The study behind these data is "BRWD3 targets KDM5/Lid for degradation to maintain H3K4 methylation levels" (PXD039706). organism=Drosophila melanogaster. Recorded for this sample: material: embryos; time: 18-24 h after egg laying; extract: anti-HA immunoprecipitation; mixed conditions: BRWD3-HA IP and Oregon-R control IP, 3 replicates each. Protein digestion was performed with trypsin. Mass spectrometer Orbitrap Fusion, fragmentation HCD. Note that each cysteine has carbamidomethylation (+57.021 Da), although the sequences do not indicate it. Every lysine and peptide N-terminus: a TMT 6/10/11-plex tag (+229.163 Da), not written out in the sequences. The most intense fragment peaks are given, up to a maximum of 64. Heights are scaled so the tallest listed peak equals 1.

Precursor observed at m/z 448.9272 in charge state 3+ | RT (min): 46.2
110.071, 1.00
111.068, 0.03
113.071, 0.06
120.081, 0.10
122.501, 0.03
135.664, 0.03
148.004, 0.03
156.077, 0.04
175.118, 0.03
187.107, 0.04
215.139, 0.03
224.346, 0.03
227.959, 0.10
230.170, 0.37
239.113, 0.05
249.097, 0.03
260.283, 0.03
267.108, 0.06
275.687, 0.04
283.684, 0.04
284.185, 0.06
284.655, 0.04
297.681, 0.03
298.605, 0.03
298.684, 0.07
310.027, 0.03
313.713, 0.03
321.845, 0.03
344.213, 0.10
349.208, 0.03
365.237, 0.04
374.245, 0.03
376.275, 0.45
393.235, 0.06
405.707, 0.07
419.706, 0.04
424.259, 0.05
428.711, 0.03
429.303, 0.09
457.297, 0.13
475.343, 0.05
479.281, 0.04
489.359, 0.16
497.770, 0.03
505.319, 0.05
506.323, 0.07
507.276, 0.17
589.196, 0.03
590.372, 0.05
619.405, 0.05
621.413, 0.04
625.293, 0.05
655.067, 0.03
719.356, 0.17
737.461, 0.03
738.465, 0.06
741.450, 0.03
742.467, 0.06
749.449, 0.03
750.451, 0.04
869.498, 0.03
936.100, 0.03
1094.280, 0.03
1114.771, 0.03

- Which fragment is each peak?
  110.071 [imm H]; 230.170 [cleaved tag]; 313.713 [y3^2]; 365.237 [a1]; 376.275 [y1]; 393.235 [b1]; 419.706 [b5-H2O^2]; 428.711 [b5^2]; 479.281 [a2]; 489.359 [y2]; 507.276 [b2]; 719.356 [b4]; 741.450 [y4]

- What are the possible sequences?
    YNPDHLK (0.99)

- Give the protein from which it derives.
  Eukaryotic translation initiation factor 3 subunit K (eIF3k, Q9W2D9), residues 25 to 31.